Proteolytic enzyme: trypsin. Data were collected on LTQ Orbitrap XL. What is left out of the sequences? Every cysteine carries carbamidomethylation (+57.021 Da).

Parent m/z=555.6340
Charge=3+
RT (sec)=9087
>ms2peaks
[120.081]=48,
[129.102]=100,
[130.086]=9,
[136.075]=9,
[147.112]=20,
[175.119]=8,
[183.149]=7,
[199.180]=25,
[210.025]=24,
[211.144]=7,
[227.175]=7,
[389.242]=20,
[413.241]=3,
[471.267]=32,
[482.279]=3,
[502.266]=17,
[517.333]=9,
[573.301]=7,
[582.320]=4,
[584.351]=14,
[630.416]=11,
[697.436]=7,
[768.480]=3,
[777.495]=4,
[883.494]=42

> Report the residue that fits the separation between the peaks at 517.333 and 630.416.
The gap equals 113.083 and corresponds to leucine or isoleucine (L/I), which has a residue mass of 113.084.

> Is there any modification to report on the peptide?
Yes, cyclisation to pyroglutamate on the N-terminus.

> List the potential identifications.
(pyro)-QYKVAEGEFLKIEK (confident, 99%)

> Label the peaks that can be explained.
imm F 120.081 | y1-H2O 129.102 | y1-NH3 130.086 | imm Y 136.075 | y1 147.112 | y3 389.242 | y8 2+ 482.279 | b4 502.266 | y4 517.333 | b5 573.301 | y10 2+ 582.320 | y5 630.416 | y6 777.495

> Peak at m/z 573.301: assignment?
The peak at m/z 573.301 is b5: the first 5 residues (QYKVA), charge 1+.

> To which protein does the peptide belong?
Large ribosomal subunit protein bL21 (rplU, Q88Q10), residues 12 to 25.